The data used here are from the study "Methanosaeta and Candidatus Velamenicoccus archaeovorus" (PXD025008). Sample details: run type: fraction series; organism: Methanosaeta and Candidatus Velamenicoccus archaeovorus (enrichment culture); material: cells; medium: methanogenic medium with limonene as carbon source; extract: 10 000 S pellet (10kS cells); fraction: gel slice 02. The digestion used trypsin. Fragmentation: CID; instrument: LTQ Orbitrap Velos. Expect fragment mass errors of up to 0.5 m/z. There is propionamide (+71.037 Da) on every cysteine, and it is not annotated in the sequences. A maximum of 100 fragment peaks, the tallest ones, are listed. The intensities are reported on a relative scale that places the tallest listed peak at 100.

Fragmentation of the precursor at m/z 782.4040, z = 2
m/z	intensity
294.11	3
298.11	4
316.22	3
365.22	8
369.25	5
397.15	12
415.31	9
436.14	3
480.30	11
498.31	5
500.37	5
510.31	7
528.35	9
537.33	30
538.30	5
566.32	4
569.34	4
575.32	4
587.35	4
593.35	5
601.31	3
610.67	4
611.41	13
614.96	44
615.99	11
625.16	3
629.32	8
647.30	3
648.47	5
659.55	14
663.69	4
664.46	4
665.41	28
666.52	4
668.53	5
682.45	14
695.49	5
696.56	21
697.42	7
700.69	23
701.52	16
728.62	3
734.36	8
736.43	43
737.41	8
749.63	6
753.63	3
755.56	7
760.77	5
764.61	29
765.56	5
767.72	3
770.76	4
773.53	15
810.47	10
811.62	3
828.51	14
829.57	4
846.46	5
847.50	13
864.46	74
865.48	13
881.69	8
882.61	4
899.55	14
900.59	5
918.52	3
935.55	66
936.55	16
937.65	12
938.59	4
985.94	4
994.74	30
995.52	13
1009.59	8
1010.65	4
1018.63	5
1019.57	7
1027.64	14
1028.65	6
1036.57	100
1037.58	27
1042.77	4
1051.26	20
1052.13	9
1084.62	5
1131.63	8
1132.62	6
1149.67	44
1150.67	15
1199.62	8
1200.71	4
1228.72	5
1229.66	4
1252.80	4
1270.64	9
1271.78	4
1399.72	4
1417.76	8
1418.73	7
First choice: LDSVLTAQAQGDAFK
Est. probability: 0.99
Mods: none
Molecular formula: C68H110N18O24
Theoretical neutral mass: 1562.7940 Da
Mass error: -0.4 ppm
Measured neutral mass: 1562.793 Da
Order taken from the database: L1-S3
Explained peaks: 294.11 [y2] | 365.22 [y3] | 480.30 [y4] | 537.33 [y5] | 665.41 [y6] | 736.43 [y7] | 864.46 [y8] | 935.55 [y9] | 1036.57 [y10] | 1149.67 [y11] | 575.32 [y11²⁺] | 316.22 [b3] | 415.31 [b4] | 528.35 [b5] | 629.32 [b6] | 828.51 [b8] | 899.55 [b9] | 1027.64 [b10] | 1084.62 [b11] | 1199.62 [b12] | 1270.64 [b13] | 1417.76 [b14] | 647.30 [y6-H2O] | 846.46 [y8-H2O] | 847.50 [y8-NH3] | 918.52 [y9-NH3] | 1018.63 [y10-H2O] | 1019.57 [y10-NH3] | 1131.63 [y11-H2O] | 659.55 [y13-H2O²⁺] | 298.11 [b3-H2O] | 397.15 [b4-H2O] | 510.31 [b5-H2O] | 611.41 [b6-H2O] | 682.45 [b7-H2O] | 810.47 [b8-H2O] | 1009.59 [b10-H2O] | 1399.72 [b14-H2O] | 500.37 [a5] | 773.53 [p-H2O²⁺] | 538.30 [y5 iso1] | 666.52 [y6 iso1] | 737.41 [y7 iso1] | 829.57 [b8 iso1] | 865.48 [y8 iso1] | 900.59 [b9 iso1] | 936.55 [y9 iso1] | 1028.65 [b10 iso1] | 1037.58 [y10 iso1] | 1150.67 [y11 iso1] | 1200.71 [b12 iso1] | 1271.78 [b13 iso1] | 1418.73 [b14 iso1]